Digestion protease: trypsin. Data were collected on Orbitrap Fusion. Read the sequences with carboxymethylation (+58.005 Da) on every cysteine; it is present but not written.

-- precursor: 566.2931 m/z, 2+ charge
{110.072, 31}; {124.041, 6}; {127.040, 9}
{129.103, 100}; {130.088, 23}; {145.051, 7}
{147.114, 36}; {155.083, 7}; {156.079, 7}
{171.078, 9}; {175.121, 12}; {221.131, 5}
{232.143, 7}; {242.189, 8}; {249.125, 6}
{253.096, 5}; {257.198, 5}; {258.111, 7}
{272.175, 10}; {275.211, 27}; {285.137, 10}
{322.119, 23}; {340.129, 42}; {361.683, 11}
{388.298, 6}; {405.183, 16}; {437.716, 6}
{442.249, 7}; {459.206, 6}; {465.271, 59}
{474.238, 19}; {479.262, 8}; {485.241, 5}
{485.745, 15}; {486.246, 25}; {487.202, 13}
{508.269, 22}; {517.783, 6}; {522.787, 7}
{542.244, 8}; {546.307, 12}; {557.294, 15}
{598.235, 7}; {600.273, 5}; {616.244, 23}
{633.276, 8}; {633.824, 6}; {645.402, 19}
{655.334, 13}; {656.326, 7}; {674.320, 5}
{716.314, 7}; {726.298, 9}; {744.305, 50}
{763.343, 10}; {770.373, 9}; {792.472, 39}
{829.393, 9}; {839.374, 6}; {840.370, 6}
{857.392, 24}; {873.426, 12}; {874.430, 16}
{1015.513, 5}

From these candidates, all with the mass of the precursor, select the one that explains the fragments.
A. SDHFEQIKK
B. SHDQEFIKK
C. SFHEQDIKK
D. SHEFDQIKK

SDHFEQIKK (A). Tally of matched b and y ions: 12 for A, 8 for B, 6 for C and 7 for D.

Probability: 99%
Fragment assignments: 147.114 y1 | 275.211 y2 | 388.298 y3 | 645.402 y5 | 792.472 y6 | 465.271 y7++ | 522.787 y8++ | 340.129 b3 | 487.202 b4 | 616.244 b5 | 744.305 b6 | 857.392 b7 | 129.103 y1-H2O | 130.088 y1-NH3 | 257.198 y2-H2O | 322.119 b3-H2O | 598.235 b5-H2O | 726.298 b6-H2O | 839.374 b7-H2O | 840.370 b7-NH3 | 459.206 a4 | 716.314 a6 | 829.393 a7 | 557.294 p-H2O++ | 242.189 internal-IK | 253.096 internal-DH | 258.111 internal-EQ | 285.137 internal-HF | 405.183 internal-FEQ | 542.244 internal-HFEQ | 110.072 immonium H